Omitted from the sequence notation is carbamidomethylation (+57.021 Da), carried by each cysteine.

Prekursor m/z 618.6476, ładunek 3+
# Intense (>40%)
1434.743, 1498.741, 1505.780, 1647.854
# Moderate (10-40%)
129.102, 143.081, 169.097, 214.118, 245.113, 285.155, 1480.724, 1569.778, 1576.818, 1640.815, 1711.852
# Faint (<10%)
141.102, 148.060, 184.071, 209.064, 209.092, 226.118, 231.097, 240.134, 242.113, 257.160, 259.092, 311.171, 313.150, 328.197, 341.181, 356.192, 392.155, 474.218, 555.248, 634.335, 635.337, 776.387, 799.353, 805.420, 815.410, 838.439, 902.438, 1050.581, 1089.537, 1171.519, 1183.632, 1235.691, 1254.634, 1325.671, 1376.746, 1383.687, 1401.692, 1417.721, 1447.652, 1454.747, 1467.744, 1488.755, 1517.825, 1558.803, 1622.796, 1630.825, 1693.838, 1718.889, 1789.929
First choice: AAAAAPQRSQSPLRGM[Oxidation]PE
Reliability: 99%
Chemical formula: C76H128N26O26S
Precursor mass error: -0.2 ppm
Share of listed intensity explained: 85%
Bonds covered: 9 of 17
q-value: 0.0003
Fragment ions: 1498.741 y13; 1434.743 y13-CH4SO; 1647.854 y16-CH4SO; 1505.780 y14-CH4SO; 1569.778 y14; 1576.818 y15-CH4SO; 214.118 b3; 143.081 b2; 1640.815 y15; 1711.852 y16; 285.155 b4; 169.097 int(AP); 1480.724 y13-H2O; 245.113 y2; 257.160 a4; 240.134 int(AAP); 311.171 int(AAAP); 328.197 a5; 148.060 y1; 815.410 y7; 1718.889 y17-CH4SO; 356.192 b5; 226.118 int(PQ); 1401.692 y12; 1622.796 y15-H2O; 805.420 b16++; 1693.838 y16-H2O; 838.439 y8-CH4SO; 313.150 int(QSP); 902.438 y8; 776.387 y14-H2O++; 141.102 int(AP-CO); 1383.687 y12-H2O

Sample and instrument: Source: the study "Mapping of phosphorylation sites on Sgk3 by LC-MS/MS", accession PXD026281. The sample comes from Homo sapiens. The sample: strain: HEK 293T cells (expression host); material: purified recombinant Sgk3 protein; extract: GluC digest. Protease: Glu-C. The mass spectrometer was Q Exactive. These are deconvoluted peaks, so an ion of higher charge, the precursor included, can appear at its 1+ m/z.